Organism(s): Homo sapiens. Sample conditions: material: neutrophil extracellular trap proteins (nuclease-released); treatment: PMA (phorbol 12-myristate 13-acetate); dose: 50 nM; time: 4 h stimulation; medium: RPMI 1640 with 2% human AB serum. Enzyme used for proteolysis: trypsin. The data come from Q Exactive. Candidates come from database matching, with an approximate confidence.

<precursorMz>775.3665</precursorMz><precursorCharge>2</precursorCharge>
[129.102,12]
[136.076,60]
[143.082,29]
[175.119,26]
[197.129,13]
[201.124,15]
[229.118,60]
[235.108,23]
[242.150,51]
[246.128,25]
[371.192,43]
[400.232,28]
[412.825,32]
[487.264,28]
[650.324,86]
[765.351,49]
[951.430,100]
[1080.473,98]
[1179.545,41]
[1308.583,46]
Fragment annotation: 175.119 y1, 400.232 y3, 487.264 y4, 650.324 y5, 765.351 y6, 951.430 y7, 1080.473 y8, 1179.545 y9, 1308.583 y10, 143.082 b2, 242.150 b3, 371.192 b4, 201.124 internal VE-CO, 229.118 internal VE, 136.076 immonium Y
Shortlist: {"AAVEVEWDYSPQR": "99%"}
PTMs: none; Elemental formula: C69H100N18O23; Monoisotopic mass: 1548.7209 Da; Error: -1.6 ppm; Explained intensity: 88%; Cleavages seen: 10 of 12; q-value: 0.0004; Protein: Ceruloplasmin (CP, P00450); Position in protein: 737-749; Organism: Homo sapiens; Precursor neutral mass: 1548.718 Da; Peptide ends: one end was not made by the enzyme